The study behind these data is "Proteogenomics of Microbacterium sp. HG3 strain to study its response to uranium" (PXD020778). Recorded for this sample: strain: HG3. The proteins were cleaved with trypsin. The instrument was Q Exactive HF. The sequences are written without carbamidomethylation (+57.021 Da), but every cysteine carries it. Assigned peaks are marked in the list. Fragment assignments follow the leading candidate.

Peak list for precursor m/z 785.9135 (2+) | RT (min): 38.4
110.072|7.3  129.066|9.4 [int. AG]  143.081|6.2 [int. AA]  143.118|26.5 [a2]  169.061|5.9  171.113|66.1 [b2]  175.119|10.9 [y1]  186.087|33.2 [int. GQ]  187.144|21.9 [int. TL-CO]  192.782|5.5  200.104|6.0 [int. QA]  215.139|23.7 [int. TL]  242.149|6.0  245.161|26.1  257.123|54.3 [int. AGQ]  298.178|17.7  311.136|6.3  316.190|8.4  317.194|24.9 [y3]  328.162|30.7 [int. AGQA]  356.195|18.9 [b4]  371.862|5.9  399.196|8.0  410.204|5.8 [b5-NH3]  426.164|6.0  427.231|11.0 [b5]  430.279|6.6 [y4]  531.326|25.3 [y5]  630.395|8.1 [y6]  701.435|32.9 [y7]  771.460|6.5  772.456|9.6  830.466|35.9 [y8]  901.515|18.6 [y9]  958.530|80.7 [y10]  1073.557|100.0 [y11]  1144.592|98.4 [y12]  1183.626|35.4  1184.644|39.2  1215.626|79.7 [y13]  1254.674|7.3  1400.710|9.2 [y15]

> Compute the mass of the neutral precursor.
1569.812 Da, where the mass equals 2 times (m/z − 1.00728).

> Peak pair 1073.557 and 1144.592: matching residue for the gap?
Delta = 71.035; match: alanine (A) (residue mass 71.037).

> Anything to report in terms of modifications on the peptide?
No modification to report.

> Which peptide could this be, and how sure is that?
VAGQAADGAEAVTLAAR - 0.99